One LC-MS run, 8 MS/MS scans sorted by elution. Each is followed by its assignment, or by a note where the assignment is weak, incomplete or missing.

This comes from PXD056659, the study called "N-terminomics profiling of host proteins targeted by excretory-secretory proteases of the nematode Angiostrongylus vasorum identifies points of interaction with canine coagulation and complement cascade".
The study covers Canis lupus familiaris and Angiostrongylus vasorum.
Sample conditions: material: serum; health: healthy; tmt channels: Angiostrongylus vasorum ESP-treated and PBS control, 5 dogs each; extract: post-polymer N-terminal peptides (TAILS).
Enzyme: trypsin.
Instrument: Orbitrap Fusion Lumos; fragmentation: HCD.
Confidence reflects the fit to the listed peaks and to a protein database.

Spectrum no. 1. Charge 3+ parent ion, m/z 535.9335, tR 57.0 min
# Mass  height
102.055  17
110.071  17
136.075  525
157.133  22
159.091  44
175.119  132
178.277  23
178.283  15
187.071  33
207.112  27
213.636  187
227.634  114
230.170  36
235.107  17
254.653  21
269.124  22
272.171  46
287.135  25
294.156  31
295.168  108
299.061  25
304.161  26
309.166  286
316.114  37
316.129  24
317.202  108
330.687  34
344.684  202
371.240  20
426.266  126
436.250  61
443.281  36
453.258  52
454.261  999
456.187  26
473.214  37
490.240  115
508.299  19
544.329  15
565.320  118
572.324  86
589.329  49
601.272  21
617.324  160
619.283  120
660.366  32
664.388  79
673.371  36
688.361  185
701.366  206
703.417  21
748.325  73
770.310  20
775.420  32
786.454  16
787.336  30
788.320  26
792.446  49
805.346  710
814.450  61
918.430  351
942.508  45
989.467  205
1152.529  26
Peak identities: {"y1": 175.119, "y2": 304.161, "y3": 490.240, "y4": 619.283, "y5": 748.325, "y6": 805.346, "y7": 918.430, "y8": 989.467, "y9": 1152.529, "b1": 317.202, "b2": 454.261, "b2^2+": 227.634, "b3": 617.324, "b3^2+": 309.166, "b4": 688.361, "b4^2+": 344.684, "y2-17": 287.135, "y3-17": 473.214, "y4-18": 601.272, "y6-18": 787.336, "y6-17": 788.320, "b2-18": 436.250, "a2": 426.266, "a3": 589.329, "a4": 660.366, "internal GE": 187.071, "internal YA-28": 207.112, "internal YA": 235.107, "internal GEE": 316.114, "internal EW": 316.129, "Imm-E": 102.055, "Imm-H": 110.071, "Imm-Y": 136.075, "Imm-W": 159.091, "intact tag": 230.170}
Putative peptide: (tmt)-SHYAIGEEWER
ID confidence: confident

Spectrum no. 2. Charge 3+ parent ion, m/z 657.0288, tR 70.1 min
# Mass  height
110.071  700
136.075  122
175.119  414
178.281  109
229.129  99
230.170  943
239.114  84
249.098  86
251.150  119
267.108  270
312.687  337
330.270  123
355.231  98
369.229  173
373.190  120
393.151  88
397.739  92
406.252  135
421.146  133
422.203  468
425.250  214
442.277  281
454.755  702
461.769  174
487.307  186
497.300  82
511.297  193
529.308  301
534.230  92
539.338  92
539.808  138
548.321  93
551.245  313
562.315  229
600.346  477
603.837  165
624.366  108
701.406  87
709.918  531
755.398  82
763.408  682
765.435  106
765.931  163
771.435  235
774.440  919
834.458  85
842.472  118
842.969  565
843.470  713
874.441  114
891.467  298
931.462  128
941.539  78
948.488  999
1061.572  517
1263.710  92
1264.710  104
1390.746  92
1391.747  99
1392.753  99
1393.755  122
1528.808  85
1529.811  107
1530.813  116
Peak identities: {"y1": 175.119, "y4": 442.277, "y5": 529.308, "y6": 600.346, "y7": 763.408, "y8": 891.467, "y9": 948.488, "y10": 1061.572, "b5^2+": 454.755, "b6^2+": 511.297, "b7^2+": 539.808, "b8^2+": 603.837, "y2-17": 229.129, "y4-17": 425.250, "y8-17": 874.441, "y9-17": 931.462, "b11-18^2+": 755.398, "internal HE-28": 239.114, "internal HE-18": 249.098, "internal IH": 251.150, "internal HE": 267.108, "Imm-H": 110.071, "Imm-Y": 136.075, "intact tag": 230.170}
Putative peptide: (tmt)-AIHEK(succ)LGQYASPVAR
ID confidence: fairly confident

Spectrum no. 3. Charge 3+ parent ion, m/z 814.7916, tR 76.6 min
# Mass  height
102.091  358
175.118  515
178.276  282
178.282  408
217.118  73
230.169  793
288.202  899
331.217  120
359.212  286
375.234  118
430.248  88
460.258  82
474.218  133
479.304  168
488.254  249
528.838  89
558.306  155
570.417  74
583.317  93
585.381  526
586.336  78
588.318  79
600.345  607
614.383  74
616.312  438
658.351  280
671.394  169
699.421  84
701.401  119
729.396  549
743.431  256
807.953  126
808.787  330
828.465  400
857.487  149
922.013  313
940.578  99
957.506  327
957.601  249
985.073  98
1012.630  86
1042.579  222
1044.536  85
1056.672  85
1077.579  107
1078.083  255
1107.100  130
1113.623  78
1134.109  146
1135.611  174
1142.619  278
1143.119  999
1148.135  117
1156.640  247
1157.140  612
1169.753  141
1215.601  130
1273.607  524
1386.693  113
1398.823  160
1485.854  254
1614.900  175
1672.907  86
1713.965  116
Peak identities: {"y1": 175.118, "y2": 288.202, "y3": 375.234, "y6": 600.345, "y7": 957.601, "y7^2+": 479.304, "y8": 1056.672, "y8^2+": 528.838, "y9": 1169.753, "y9^2+": 585.381, "y12": 1398.823, "y13": 1485.854, "y13^2+": 743.431, "y14": 1614.900, "y14^2+": 807.953, "y18^2+": 1042.579, "b1": 359.212, "b3": 586.336, "b4": 699.421, "b5": 828.465, "b6": 957.506, "b7": 1044.536, "b10": 1273.607, "b11": 1386.693, "b13^2+": 922.013, "b17^2+": 1078.083, "y6-17": 583.317, "y7-17": 940.578, "a1": 331.217, "p-18^3+": 808.787, "internal LVK(tmt)": 570.417, "intact tag": 230.169}
Putative peptide: (tmt)-EVQLEESGGDLVK(tmt)PAGSLR
ID confidence: leaning

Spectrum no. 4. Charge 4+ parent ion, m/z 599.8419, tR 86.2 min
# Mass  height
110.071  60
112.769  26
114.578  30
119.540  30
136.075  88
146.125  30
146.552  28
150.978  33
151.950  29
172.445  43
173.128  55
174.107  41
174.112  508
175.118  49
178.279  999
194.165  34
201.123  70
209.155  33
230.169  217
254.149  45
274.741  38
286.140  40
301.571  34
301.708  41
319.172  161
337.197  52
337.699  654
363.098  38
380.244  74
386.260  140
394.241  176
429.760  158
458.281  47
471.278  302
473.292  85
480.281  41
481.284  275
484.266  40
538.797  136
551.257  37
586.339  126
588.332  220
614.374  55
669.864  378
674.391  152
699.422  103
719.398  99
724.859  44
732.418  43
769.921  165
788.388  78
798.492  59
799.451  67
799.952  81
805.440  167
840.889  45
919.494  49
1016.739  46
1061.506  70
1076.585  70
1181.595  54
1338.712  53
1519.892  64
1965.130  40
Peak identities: {"y1": 175.118, "y3": 319.172, "y7^2+": 481.284, "y8": 1076.585, "y8^2+": 538.797, "y9^2+": 588.332, "y10": 1338.712, "y10^2+": 669.864, "y11^2+": 719.398, "y12^2+": 769.921, "y13^2+": 805.440, "y15^2+": 919.494, "internal VDA": 286.140, "Imm-Y": 136.075, "intact tag": 230.169}
Putative peptide: (tmt)-VK(succ)DLATVYVDAVK(tmt)DSGR at M+2
ID confidence: fairly confident

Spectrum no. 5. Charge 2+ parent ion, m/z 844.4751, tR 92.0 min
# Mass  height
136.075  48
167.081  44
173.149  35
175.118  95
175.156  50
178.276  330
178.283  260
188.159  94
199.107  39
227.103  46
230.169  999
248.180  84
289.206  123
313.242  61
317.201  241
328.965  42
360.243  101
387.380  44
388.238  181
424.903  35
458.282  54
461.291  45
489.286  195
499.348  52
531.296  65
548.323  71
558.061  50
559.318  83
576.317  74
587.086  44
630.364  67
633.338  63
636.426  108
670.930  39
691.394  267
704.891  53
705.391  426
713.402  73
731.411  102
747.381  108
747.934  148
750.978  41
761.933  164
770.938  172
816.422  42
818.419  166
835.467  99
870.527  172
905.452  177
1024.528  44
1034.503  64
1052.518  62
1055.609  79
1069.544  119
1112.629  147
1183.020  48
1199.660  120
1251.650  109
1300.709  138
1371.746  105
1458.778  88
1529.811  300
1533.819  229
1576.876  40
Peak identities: {"y3": 636.426, "y5": 870.527, "y8": 1055.609, "y9": 1112.629, "y10": 1199.660, "y11": 1300.709, "y12": 1371.746, "b1": 317.201, "b2": 388.238, "b3": 489.286, "b4": 576.317, "b5": 633.338, "b7": 747.381, "b8": 818.419, "b9": 905.452, "b10": 1052.518, "b11^2+": 705.391, "b12^2+": 761.933, "b10-18": 1034.503, "a1": 289.206, "a2": 360.243, "a3": 461.291, "a4": 548.323, "a10": 1024.528, "p-18^2+": 835.467, "intact tag": 230.169}
Putative peptide: (tmt)-SATSGGGASFK(tmt)LF
ID confidence: confident

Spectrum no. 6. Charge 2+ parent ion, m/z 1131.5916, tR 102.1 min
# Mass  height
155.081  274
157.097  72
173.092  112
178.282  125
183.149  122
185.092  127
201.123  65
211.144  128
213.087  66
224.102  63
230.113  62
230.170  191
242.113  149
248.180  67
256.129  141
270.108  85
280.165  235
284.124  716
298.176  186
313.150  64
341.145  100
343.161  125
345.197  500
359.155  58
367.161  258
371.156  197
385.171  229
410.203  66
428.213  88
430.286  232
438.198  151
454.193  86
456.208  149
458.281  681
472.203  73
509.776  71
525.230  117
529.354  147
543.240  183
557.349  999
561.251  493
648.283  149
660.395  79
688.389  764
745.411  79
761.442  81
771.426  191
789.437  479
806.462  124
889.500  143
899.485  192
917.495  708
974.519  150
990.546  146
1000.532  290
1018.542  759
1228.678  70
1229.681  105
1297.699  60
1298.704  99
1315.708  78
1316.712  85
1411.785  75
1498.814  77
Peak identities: {"y6": 561.251, "y7": 648.283, "b1": 345.197, "b2": 458.281, "b3": 557.349, "b4": 688.389, "b5": 789.437, "b6": 917.495, "b7": 1018.542, "b9": 1228.678, "b10": 1315.708, "y6-18": 543.240, "b5-18": 771.426, "b6-18": 899.485, "b7-18": 1000.532, "b10-18": 1297.699, "b12-17": 1498.814, "a2": 430.286, "a3": 529.354, "a4": 660.395, "a5": 761.442, "a6": 889.500, "a7": 990.546, "internal PG": 155.081, "internal SP-28": 157.097, "internal TA": 173.092, "internal PL-28": 183.149, "internal SP": 185.092, "internal LS": 201.123, "internal PL": 211.144, "internal SPG-18": 224.102, "internal TQ": 230.113, "internal SPG": 242.113, "internal PLS-18": 280.165, "internal PGE": 284.124, "internal PLS": 298.176, "internal GETA": 359.155, "internal SPGE": 371.156, "internal PGET": 385.171, "internal TQTP": 428.213, "internal PGETA": 456.208, "intact tag": 230.170, "b9 isotope": 1229.681, "b10 isotope": 1316.712}
Putative peptide: (tmt)-DIVMTQTPLSLSVSPGETAS
ID confidence: confident

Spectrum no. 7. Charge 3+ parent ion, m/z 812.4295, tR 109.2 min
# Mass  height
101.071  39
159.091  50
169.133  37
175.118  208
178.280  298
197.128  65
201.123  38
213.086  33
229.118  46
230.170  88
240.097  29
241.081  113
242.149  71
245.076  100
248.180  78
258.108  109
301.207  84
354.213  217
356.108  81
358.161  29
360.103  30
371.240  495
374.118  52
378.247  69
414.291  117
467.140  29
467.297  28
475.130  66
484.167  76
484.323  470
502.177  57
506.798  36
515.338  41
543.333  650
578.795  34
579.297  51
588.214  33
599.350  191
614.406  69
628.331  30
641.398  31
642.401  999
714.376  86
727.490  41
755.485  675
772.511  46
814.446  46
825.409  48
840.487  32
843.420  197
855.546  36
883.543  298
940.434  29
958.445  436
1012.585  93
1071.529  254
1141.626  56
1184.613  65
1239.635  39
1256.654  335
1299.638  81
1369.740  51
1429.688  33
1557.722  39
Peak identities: nothing assigned
Putative peptide: unidentified

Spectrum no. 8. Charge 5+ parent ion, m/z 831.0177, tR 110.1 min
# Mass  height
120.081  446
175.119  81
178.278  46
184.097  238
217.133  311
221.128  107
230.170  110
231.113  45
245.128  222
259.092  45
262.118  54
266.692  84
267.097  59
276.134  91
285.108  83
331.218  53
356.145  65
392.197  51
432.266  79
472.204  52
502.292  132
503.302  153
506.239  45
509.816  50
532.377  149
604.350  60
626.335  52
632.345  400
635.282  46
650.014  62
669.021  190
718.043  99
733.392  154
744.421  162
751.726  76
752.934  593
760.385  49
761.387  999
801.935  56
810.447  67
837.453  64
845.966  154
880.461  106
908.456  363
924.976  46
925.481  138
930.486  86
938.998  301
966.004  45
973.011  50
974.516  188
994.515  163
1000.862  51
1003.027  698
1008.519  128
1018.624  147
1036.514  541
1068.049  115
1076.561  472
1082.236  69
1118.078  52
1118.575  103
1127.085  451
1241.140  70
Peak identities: {"y1": 175.119, "y2": 532.377, "y2^2+": 266.692, "y6": 1018.624, "y6^2+": 509.816, "y10^2+": 752.934, "y10^3+": 502.292, "y11^2+": 810.447, "y12^2+": 845.966, "y14^2+": 938.998, "y14^3+": 626.335, "y15^2+": 974.516, "y15^3+": 650.014, "y16^2+": 1003.027, "y16^3+": 669.021, "y17^2+": 1076.561, "y17^3+": 718.043, "y18^2+": 1127.085, "y18^3+": 751.726, "y19^2+": 1241.140, "b1": 331.218, "b2": 432.266, "b3": 503.302, "b4": 632.345, "b5": 761.387, "b6": 908.456, "b7": 1036.514, "y10-17^2+": 744.421, "y11-17^2+": 801.935, "y12-17^2+": 837.453, "y14-17^2+": 930.486, "y15-17^2+": 966.004, "y16-17^2+": 994.515, "y17-17^2+": 1068.049, "y18-18^2+": 1118.078, "y18-17^2+": 1118.575, "a4": 604.350, "a5": 733.392, "a6": 880.461, "a7": 1008.519, "internal PF-28": 217.133, "internal PF": 245.128, "internal EE": 259.092, "internal FN": 262.118, "internal FQ": 276.134, "internal PFF": 392.197, "internal NEK(succ)": 472.204, "internal PFFN": 506.239, "internal PFFNE": 635.282, "Imm-F": 120.081, "intact tag": 230.170}
Putative peptide: (tmt)-TTAEEFQPFFNEK(succ)TFGAGEADC(cam)GLRPLFEK(tmt)R
ID confidence: fairly confident